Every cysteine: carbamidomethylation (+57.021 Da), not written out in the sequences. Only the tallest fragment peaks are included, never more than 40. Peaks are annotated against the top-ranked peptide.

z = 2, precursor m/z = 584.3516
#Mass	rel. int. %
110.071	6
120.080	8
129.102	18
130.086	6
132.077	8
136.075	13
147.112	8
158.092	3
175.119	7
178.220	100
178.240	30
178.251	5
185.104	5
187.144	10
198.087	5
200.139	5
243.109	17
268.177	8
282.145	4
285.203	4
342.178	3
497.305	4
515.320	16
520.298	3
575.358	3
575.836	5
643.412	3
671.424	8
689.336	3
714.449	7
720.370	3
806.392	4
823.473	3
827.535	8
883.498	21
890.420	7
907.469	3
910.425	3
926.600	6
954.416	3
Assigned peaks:
* 175.119 = y1 +R
* 671.424 = y6
* 883.498 = y8 +PD
* 520.298 = y9++ +R
* 285.203 = b2 +KR
* 823.473 = b7
* 497.305 = b9++ +LG
* 158.092 = y1-NH3
* 268.177 = b2-NH3
* 575.836 = p-NH3++
ID: KRPDNLVLGR (prob. 98%)
Intensity explained: 17%
Bond coverage: 5 of 9
Measured neutral mass: 1166.689 Da

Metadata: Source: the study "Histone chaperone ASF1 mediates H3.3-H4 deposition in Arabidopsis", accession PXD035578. Source organism: Arabidopsis thaliana. The protease here was trypsin. Peptide fragmentation: HCD.